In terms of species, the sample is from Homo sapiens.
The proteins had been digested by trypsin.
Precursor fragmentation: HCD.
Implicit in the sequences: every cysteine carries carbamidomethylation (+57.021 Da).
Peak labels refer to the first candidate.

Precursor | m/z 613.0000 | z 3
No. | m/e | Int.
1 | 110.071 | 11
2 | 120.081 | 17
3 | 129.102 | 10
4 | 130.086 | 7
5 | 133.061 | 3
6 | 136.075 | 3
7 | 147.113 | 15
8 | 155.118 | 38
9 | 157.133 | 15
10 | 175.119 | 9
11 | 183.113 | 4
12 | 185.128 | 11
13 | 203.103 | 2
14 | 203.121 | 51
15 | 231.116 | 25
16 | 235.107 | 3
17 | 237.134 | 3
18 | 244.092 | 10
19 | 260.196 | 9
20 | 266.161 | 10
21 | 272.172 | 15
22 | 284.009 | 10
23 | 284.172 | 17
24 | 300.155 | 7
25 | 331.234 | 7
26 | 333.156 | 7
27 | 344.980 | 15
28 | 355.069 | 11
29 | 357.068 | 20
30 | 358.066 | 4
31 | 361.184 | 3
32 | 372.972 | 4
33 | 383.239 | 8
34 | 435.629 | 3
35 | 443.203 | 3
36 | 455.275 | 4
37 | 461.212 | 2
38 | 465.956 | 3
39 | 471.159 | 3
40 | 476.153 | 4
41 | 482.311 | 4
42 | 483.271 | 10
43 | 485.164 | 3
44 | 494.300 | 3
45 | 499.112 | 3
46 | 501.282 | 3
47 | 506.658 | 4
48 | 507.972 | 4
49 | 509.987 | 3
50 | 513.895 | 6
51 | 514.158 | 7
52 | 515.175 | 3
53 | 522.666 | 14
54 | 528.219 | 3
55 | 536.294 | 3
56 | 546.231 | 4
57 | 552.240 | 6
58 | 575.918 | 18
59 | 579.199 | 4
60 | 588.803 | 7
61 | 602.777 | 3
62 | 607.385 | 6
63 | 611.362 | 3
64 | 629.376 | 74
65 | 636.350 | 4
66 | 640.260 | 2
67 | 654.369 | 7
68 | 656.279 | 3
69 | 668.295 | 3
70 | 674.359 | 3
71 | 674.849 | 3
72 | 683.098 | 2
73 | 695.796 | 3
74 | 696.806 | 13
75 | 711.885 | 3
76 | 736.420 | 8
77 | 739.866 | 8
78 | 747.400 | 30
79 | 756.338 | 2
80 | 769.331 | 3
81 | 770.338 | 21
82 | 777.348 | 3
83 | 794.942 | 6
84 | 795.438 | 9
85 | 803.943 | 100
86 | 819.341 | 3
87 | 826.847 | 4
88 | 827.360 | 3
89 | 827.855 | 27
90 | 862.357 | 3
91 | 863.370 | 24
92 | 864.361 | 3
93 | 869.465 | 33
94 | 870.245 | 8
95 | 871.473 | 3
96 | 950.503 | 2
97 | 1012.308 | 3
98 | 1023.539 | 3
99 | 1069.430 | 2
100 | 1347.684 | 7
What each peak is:
ion	m/z
y1 +K	147.113
y2 +I	260.196
y3 +A	331.234
y4 +Y	494.300
y5 +L	607.385
y6 +E	736.420
y9 +GTE	1023.539
y11++ +RK	654.369
y12++ +D	711.885
y13++ +A	747.400
y14++ +L	803.943
y14+++	536.294
y15++ +M	869.465
b2 +VM	231.116
b8	871.473
y1-H2O	129.102
y1-NH3	130.086
y14-H2O++	794.942
y14-NH3++	795.438
a2	203.121
internal LAD	300.155
Y immonium	136.075
Best match: VMLADRKGTEELYAIK, secure, 99%
PTMs: none
Molecular formula: C81H137N21O25S
Monoisotopic mass: 1835.9815 Da
Cleavages seen: 13 of 15
Source protein: Protein kinase C alpha type (PRKCA, P17252)
Protein positions: 353-368
Protein's organism: Homo sapiens
Observed mass: 1835.978 Da
Residues whose order the peaks leave open: R6-K7, T9-E10